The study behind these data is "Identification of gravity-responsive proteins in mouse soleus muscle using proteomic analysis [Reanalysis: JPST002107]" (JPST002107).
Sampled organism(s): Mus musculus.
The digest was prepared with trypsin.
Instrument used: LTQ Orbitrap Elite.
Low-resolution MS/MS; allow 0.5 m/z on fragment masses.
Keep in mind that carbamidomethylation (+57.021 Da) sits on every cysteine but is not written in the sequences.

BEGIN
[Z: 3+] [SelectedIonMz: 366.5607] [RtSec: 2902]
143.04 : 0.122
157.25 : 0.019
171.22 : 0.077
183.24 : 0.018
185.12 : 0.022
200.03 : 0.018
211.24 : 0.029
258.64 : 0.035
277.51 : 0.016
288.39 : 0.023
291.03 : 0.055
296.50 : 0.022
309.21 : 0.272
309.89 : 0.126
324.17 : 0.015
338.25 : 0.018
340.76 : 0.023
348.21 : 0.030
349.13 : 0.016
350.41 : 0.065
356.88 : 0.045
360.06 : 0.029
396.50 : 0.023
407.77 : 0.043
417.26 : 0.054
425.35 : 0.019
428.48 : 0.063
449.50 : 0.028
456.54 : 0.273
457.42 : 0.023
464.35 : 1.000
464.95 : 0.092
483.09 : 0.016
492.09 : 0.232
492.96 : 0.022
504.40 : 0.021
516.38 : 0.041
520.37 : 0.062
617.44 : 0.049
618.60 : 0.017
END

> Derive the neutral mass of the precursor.
From (m/z − 1.00728) × 3 we get 1096.660 Da.

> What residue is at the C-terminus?
Glutamate, i.e. E.

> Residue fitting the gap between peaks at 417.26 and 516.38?
Delta = 99.12; match: valine (V) (residue mass 99.07).

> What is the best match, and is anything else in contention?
{"GLLNAIVIRE": "98%"}

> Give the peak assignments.
* 143.04 = a2 or b3 2+
* 171.22 = b2
* 407.77 = y7 2+
* 417.26 = y3
* 464.35 = y8 2+
* 516.38 = y4

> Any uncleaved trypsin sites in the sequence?
1; cleavage was missed after R9.

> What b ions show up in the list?
b2.